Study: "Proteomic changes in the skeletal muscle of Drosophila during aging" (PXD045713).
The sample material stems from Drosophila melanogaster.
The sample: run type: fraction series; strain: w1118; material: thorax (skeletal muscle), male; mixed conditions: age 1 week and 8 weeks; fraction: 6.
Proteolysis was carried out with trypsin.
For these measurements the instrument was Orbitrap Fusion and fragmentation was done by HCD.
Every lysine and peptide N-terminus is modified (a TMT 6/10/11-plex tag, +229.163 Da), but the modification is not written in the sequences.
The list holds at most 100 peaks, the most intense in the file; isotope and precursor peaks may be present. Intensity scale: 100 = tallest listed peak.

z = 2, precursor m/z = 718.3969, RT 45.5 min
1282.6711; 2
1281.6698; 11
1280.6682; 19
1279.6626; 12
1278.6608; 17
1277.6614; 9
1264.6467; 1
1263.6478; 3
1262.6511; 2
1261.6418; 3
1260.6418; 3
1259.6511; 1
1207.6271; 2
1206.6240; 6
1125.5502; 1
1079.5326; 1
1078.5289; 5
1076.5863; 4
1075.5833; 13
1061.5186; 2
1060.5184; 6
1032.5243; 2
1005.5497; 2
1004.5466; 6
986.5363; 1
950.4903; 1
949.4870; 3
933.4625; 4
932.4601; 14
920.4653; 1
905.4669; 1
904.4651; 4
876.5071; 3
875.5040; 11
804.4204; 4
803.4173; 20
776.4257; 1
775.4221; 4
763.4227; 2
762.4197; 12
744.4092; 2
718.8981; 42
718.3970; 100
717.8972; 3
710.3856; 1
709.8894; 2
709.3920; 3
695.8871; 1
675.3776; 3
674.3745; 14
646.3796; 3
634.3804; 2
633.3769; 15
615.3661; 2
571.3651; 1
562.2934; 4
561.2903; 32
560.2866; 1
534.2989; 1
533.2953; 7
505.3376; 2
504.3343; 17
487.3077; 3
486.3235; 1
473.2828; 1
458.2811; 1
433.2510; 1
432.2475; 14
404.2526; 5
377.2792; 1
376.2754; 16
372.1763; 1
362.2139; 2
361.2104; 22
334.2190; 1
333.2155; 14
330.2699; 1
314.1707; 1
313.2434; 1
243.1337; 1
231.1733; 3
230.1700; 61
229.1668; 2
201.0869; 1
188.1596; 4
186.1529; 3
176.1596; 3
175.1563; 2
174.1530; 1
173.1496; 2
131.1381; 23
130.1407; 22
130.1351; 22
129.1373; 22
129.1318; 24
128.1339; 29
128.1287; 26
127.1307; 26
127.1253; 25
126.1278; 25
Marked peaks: y1 = 376.2754 | y2 = 504.3343 | y3 = 633.3769 | y4 = 762.4197 | y5 = 875.5040 | y6 = 1004.5466 | y7 = 1075.5833 | b1 = 361.2104 | b2 = 432.2475 | b3 = 561.2903 | b4 = 674.3745 | b5 = 803.4173 | b6 = 932.4601 | b7 = 1060.5184 | y2-H2O = 486.3235 | y2-NH3 = 487.3077 | y3-H2O = 615.3661 | y4-H2O = 744.4092 | y6-H2O = 986.5363 | a1 = 333.2155 | a2 = 404.2526 | a3 = 533.2953 | a4 = 646.3796 | a5 = 775.4221 | a6 = 904.4651 | a7 = 1032.5243 | prec-H2O++ = 709.3920 | prec++ = 718.3970 | internal AE = 201.0869 | internal EL = 243.1337 | internal AEL = 314.1707 | internal ELE = 372.1763 | tag ion = 230.1700 | tag reporter = 126.1278 | tag reporter = 127.1253 | tag reporter = 127.1307 | tag reporter = 128.1287 | tag reporter = 128.1339 | tag reporter = 129.1318 | tag reporter = 129.1373 | tag reporter = 130.1351 | tag reporter = 130.1407 | tag reporter = 131.1381 | tag ion isotope = 231.1733 | a1 isotope = 334.2190 | b1 isotope = 362.2139 | y1 isotope = 377.2792 | b2 isotope = 433.2510 | y2 isotope = 505.3376 | a3 isotope = 534.2989 | b3 isotope = 562.2934 | y3 isotope = 634.3804 | b4 isotope = 675.3776 | prec-H2O++ isotope = 709.8894 | prec-H2O++ 2nd isotope = 710.3856 | prec++ isotope = 718.8981 | y4 isotope = 763.4227 | a5 isotope = 776.4257 | b5 isotope = 804.4204 | y5 isotope = 876.5071 | a6 isotope = 905.4669 | b6 isotope = 933.4625 | y6 isotope = 1005.5497 | b7 isotope = 1061.5186 | y7 isotope = 1076.5863
Best hit: MAELEEQK, probability 99%
Mods: only the fixed ones | Mass error: -0.1 ppm | Share of listed intensity explained: 86% | Cleavages seen: 7 of 7 | From protein: Glycerol-3-phosphate dehydrogenase (Gpo1, Q7K569) | Residues: 699-706 | Species: Drosophila melanogaster | Residues whose order the peaks leave open: none